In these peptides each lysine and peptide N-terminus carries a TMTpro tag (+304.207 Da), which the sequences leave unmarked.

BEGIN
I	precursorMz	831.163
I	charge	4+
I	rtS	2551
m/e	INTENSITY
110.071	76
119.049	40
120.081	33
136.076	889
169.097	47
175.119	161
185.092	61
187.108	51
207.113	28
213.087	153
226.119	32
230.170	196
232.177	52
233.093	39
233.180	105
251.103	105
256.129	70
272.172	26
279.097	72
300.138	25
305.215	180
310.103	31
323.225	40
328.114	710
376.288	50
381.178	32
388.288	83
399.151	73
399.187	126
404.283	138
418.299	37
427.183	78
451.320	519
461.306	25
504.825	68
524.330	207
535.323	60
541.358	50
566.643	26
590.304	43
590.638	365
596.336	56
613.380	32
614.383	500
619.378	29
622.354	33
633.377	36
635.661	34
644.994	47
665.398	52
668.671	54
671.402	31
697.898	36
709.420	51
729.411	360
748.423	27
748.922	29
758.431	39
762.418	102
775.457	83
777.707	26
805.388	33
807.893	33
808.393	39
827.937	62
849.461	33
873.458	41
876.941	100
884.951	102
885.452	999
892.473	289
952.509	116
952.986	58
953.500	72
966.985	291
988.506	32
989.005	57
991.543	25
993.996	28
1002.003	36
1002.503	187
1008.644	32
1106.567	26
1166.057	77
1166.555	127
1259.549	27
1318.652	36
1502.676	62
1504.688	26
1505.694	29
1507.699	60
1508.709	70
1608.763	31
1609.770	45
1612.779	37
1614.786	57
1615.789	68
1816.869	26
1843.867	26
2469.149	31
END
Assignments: y1 451.32, y2 614.38, y3 729.41, y4 892.47, y5 991.54, y6 1106.57, y8 1318.65, b3 1008.64, b3^2 504.83, b5^2 633.38, b6^2 697.90, b7^2 762.42, b8^2 827.94, b9^2 885.45, b9^3 590.64, b10^2 966.99, b10^3 644.99, b11^2 1002.50, b11^3 668.67, b14^2 1166.06, b14^3 777.71, b9-NH3^2 876.94, b11-NH3^2 994.00, int. AP 169.10, int. PD-CO 185.09, int. PD 213.09, int. DY-CO 251.10, int. DY 279.10, int. PDD 328.11, int. APDD 399.15, int. PDDV 427.18, imm(Y) 136.08, whole tag 305.22, b14^2+i 1166.56
Putative peptide: KRDQEEEMDYAPDDVYDYK
Assignment confidence: 99%
PTMs: only the fixed ones | Elemental formula: C127[13C]21H224N28[15N]6O49S | Calculated mass: 3320.6329 Da | Matched intensity: 65% | Cleavages seen: 14 of 18 | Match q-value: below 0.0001 | Protein: RNA polymerase II-associated factor 1 homolog (PAF1, Q8N7H5)

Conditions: Sample organism: Homo sapiens. Sample conditions: strain: LNCaP; material: nuclear lysate. Digestion was done with trypsin. Acquisition details: instrument Orbitrap Exploris 480, fragmentation HCD.